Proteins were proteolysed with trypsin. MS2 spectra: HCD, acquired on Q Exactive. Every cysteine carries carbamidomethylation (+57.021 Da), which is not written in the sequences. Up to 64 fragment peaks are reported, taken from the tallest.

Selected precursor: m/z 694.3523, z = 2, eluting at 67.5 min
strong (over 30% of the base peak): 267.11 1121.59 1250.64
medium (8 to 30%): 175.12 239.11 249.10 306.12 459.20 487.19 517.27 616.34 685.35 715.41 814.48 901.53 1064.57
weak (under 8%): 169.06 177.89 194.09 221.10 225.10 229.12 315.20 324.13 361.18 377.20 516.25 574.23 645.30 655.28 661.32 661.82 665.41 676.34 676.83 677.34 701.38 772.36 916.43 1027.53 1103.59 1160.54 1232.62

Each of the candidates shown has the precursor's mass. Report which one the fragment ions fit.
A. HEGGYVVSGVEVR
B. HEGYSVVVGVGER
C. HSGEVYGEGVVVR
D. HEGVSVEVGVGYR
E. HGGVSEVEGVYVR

Choose B, HEGYSVVVGVGER.

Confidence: confident, 99%
What each peak is: y1 = 175.12, a2 = 239.11, b2-H2O = 249.10, b2 = 267.11, b3-H2O = 306.12, b3 = 324.13, y3 = 361.18, a4 = 459.20, b4 = 487.19, y5 = 517.27, b5 = 574.23, y6 = 616.34, b6-H2O = 655.28, precursor-H2O(2+) = 685.35, y7 = 715.41, b7 = 772.36, y8 = 814.48, b10 = 1027.53, y10 = 1064.57, y11-H2O = 1103.59, y11 = 1121.59, y12-H2O = 1232.62, y12 = 1250.64